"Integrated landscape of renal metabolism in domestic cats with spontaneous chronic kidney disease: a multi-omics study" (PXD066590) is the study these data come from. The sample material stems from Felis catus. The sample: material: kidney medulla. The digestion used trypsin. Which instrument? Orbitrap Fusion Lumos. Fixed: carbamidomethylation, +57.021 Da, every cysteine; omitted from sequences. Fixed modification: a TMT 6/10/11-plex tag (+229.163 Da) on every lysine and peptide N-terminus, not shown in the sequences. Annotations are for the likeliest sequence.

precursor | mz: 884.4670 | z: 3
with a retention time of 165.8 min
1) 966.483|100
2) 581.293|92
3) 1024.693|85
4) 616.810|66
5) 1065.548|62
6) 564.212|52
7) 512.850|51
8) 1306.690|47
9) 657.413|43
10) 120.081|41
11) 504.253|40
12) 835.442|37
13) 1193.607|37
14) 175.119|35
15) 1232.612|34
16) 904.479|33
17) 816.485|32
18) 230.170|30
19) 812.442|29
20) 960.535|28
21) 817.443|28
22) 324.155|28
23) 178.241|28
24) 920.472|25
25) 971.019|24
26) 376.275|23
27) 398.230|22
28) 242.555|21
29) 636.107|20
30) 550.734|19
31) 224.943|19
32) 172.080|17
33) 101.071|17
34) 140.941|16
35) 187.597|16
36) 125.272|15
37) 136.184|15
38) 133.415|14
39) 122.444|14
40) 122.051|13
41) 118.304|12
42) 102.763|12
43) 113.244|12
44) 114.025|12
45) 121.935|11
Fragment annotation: y1 +R = 175.119, y4 +SQN = 504.253, y7 +AFL = 835.442, y8 +M = 966.483, y9 +V = 1065.548, y10 +Q = 1193.607, y11 +L = 1306.690, b4 = 657.413, b5 +C = 817.443, b6 +S = 904.479, b9 +QEA = 1232.612, immonium Q = 101.071, immonium F = 120.081, intact tag = 230.170
Likeliest peptide: ISLNCSQEALLQVMAFLSQNR, probability 99%
Modifications: only the fixed ones
Formula: C111[13C]4H192N31[15N]O35S2
Mass error: +0.7 ppm
Backbone bonds with an ion: 11 of 20
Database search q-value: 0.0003
Protein match: NIF3-like protein 1 (NIF3L1, A0ABI7ZZB8)
Protein positions: 208-228